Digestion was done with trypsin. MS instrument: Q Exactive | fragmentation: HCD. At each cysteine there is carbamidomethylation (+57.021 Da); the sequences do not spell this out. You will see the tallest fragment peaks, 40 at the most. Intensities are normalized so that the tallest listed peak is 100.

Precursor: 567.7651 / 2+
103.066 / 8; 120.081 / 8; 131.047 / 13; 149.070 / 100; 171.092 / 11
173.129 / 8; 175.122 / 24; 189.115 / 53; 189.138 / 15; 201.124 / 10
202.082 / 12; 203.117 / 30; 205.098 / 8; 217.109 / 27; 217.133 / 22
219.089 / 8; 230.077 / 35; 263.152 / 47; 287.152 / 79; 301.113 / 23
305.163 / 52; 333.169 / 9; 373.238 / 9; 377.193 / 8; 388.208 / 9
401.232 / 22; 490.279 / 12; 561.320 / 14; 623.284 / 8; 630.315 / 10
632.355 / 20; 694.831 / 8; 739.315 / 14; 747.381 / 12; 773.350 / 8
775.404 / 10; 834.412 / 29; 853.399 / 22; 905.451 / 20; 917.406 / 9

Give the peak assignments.
y1 (175.122), a2 (202.082), b2 (230.077), b3 (301.113), y3 (377.193), y4 (490.279), y5 (561.320), y6 (632.355), y7 (747.381), y8 (834.412), y9 (905.451)

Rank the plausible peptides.
1) NDASDAAIAMR | 99%

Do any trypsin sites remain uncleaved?
Missed cleavages: none.

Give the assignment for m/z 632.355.
The peak at m/z 632.355 is y6: the last 6 residues (AAIAMR), charge 1+.

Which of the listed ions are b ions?
b2 and b3.

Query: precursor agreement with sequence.
Error +1.9 ppm vs. calculated m/z 567.7640.